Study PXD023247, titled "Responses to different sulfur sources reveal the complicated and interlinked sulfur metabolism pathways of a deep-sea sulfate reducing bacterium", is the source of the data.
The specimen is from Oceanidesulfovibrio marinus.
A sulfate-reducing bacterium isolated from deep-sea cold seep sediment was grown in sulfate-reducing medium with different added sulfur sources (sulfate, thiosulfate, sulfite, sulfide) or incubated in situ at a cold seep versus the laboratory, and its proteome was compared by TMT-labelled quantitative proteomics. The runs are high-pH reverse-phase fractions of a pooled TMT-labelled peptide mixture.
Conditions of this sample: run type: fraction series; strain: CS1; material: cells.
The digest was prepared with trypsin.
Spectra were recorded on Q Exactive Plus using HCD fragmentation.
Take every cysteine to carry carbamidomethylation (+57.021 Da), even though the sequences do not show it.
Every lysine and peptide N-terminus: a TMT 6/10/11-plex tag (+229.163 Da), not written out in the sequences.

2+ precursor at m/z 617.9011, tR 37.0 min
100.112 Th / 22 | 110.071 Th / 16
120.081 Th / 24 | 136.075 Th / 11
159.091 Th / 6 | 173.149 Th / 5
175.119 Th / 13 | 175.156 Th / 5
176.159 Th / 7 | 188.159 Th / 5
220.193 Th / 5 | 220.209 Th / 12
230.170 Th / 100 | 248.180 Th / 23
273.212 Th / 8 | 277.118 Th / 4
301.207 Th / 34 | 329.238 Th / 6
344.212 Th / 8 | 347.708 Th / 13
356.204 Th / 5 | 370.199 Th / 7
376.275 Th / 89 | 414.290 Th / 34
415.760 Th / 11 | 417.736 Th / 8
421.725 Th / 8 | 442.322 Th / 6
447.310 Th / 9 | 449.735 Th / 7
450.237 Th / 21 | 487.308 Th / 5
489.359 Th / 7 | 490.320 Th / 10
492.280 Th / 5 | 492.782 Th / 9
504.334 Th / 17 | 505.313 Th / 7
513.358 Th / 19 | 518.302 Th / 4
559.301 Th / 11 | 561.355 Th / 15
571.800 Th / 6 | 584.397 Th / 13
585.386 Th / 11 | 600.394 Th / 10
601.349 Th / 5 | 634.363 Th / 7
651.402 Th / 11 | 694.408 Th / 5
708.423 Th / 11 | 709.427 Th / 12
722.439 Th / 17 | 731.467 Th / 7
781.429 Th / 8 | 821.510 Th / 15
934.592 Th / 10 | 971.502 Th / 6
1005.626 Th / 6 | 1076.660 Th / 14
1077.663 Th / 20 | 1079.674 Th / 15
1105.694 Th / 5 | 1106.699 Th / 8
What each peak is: 376.275 -> y1 +K, 504.334 -> y2 +Q, 651.402 -> y3 +F, 722.439 -> y4 +A, 821.510 -> y5 +V, 934.592 -> y6 +I, 301.207 -> b1 +A, 414.290 -> b2 +I, 513.358 -> b3 +V, 584.397 -> b4 +A, 731.467 -> b5 +F, 487.308 -> y2-NH3, 273.212 -> a1, 120.081 -> imm. F, 230.170 -> tag ion
Call: AIVAFQK
How sure: 99%
Mods: only the fixed ones | Precursor error: +2.1 ppm | Cleavages seen: 6 of 6 | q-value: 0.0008 | Protein: Response regulator (DQK91_04695, A0A6P1ZK40) | Taxon: Oceanidesulfovibrio marinus